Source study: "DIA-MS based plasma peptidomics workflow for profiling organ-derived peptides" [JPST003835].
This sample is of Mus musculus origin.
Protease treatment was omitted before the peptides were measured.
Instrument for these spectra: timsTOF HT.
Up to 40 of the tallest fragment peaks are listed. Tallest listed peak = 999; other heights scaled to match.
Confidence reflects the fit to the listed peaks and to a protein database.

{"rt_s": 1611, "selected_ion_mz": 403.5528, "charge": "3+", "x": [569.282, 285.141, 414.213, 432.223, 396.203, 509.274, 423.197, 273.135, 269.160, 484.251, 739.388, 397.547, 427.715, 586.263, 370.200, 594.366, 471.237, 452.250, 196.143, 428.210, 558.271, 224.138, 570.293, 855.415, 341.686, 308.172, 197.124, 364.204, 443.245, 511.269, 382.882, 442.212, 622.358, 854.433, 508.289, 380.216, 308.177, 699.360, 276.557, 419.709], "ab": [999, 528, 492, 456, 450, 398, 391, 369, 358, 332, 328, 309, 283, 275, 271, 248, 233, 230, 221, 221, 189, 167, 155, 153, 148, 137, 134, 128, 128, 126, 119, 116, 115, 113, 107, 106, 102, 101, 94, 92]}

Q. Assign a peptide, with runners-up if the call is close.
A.
#1 QILDGIHYLH [0.85]
#2 QLVEGLHYLH [0.15]
Different peptides fit this precursor.

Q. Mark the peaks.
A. 269.160 (y_2+ +LH); 432.223 (y_3+ +Y); 569.282 (y_4+ +H); 285.141 (y_4++); 341.686 (y_5++ +I); 739.388 (y_6+ +G); 370.200 (y_6++); 427.715 (y_7++ +D); 484.251 (y_8++ +L); 414.213 (y_3-H2O+); 224.138 (b_2-H2O+); 452.250 (b_4-H2O+); 509.274 (b_5-H2O+); 622.358 (b_6-H2O+); 397.547 (precursor-H2O+++); 308.172 (int GIH); 423.197 (int DGIH); 471.237 (int GIHY)

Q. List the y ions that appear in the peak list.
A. y2, y3, y4, y5, y6, y7 and y8.